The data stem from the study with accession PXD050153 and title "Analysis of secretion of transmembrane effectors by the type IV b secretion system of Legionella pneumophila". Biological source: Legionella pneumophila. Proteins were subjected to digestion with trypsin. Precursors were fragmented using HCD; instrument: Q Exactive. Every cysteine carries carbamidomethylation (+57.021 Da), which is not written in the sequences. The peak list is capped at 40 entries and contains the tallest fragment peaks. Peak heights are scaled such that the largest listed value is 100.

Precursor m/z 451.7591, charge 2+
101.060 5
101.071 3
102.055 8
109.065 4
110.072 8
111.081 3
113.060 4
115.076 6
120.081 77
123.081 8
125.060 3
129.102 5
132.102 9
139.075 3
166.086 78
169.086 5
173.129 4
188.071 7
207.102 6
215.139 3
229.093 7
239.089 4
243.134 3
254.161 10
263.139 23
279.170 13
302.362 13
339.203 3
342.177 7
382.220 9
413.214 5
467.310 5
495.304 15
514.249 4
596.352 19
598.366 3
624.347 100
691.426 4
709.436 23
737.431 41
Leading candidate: RPQLELF
Estimated probability: 95%
Chemical formula: C42H67N11O11 | Calculated monoisotopic mass: 901.5022 Da | Precursor error: +1.7 ppm | Explained intensity: 73% | Cleavages seen: 5 of 6 | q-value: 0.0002 | Cleavage: one end was not made by the enzyme
Matched peaks: 166.086 y1; 279.170 y2; 254.161 b2; 382.220 b3; 495.304 b4; 624.347 b5; 737.431 b6; 467.310 a4; 596.352 a5; 709.436 a6; 215.139 LE-CO internal; 243.134 LE internal; 339.203 PQL internal; 101.071 immonium Q; 102.055 immonium E; 120.081 immonium F